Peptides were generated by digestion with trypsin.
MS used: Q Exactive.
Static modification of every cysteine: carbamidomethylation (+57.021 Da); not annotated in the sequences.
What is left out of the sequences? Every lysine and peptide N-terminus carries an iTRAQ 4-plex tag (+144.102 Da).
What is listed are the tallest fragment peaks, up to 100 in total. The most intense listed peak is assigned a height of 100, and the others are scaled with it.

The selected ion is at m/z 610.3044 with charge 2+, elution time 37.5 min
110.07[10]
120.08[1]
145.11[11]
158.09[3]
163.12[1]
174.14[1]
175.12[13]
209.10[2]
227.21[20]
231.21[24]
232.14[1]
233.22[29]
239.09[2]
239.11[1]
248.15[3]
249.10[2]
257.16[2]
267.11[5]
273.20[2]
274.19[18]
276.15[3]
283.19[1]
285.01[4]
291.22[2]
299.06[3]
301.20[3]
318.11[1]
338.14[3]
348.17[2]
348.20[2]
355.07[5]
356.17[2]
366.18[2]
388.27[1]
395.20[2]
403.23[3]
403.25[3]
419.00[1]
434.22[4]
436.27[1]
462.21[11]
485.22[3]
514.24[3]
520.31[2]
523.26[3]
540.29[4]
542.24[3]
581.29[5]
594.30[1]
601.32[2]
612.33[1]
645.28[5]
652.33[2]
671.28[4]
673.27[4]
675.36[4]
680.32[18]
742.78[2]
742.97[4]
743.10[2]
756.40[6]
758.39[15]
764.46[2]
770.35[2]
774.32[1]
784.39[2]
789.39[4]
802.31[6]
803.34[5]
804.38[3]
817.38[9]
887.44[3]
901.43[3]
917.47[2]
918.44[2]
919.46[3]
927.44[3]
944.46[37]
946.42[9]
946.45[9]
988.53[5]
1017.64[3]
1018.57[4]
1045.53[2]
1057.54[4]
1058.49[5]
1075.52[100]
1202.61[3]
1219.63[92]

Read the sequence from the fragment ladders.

Precursor m/z 610.3044 at 2+ works out to 1218.594 Da neutral mass.

Stepping through the y ions from the C-terminus, beginning from water plus a proton (19.018):
y1 175.12: +156.10 = R
y2 274.19: +99.07 = V
y3 403.23: +129.04 = E
y4 540.29: +137.06 = H
y6 758.39: +218.10 = possibly A + F (order not shown)
y7 887.44: +129.05 = E
y8 944.46: +57.02 = G
Going from the last y ion to the whole peptide (MH+): 275.14 = M with the terminal +144.10

b ladder (N-terminus first), start = proton (1.007):
b1 276.15: +275.14 = M with the terminal +144.10
b(n) 462.21: +186.06 = possibly W, or A + D, or E + G (order not shown)
b(n) 680.32: +218.11 = possibly A + F (order not shown)
b(n) 817.38: +137.06 = H
b(n) 946.42: +129.04 = E
Difference between MH+ less water and the last b ion: 255.17 = possibly R + V (order not shown)

Result: MGE<gap 218.11>HEVR, incomplete where a mass is shown.

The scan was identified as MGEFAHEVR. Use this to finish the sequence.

The gap of 218.11 is FA, calculated 218.106.
The peptide's calculated mass is 1218.594 Da.

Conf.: firm, 99%
Marked peaks: 110.07 (imm(H)), 120.08 (imm(F)), 145.11 (tag ion), 158.09 (y1-NH3), 175.12 (y1), 248.15 (a1), 257.16 (y2-NH3), 274.19 (y2), 276.15 (b1), 338.14 (AHE internal), 348.17 (HEV-H2O internal), 356.17 (FAH internal), 366.18 (HEV internal), 403.23 (y3), 434.22 (a3), 462.21 (b3), 485.22 (EFAH internal), 514.24 (b8-H2O^2), 523.26 (y4-NH3), 540.29 (y4), 594.30 (y5-NH3), 652.33 (a5), 680.32 (b5), 758.39 (y6), 789.39 (a6), 817.38 (b6), 887.44 (y7), 944.46 (y8), 946.42 (b7)